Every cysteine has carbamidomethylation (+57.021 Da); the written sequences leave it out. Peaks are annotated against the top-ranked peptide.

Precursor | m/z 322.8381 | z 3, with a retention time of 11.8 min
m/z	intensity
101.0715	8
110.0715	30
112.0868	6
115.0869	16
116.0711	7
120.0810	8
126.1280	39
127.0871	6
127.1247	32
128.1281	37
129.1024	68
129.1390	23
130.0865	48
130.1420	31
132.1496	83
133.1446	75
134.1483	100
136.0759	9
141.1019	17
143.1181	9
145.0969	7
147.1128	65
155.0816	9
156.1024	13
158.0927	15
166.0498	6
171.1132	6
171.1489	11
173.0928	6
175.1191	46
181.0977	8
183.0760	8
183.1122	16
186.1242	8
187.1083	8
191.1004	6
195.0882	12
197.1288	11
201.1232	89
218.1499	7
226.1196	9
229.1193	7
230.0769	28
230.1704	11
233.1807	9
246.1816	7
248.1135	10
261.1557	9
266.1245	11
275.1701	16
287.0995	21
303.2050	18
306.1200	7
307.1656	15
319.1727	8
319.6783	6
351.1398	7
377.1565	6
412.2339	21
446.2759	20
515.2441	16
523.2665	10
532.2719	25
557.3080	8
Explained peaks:
* 147.1128 = y1
* 218.1499 = y2
* 275.1701 = y3
* 412.2339 = y4
* 319.1727 = y6 2+
* 229.1193 = b2
* 129.1024 = y1-H2O
* 130.0865 = y1-NH3
* 523.2665 = y5-NH3
* 201.1232 = a2
* 266.1245 = int. HGA
* 101.0715 = imm(Q)
* 110.0715 = imm(H)
Interpretation: DLTPQHGAK - very high, 99%
Chemical formula: C41H67N13O14; Theoretical neutral mass: 965.4930 Da; Precursor error: -0.6 ppm; Share of listed intensity explained: 30%; Bond coverage: 6 of 8; Organism: Drosophila melanogaster; Precursor neutral mass: 965.492 Da; Stretches of unproven order: D1-L2, P4-Q5

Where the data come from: The biological source of the sample is Drosophila melanogaster. Conditions of this sample: extract: affinity pull-down. The digest was prepared with trypsin. Instrument = Q Exactive; fragmentation = HCD.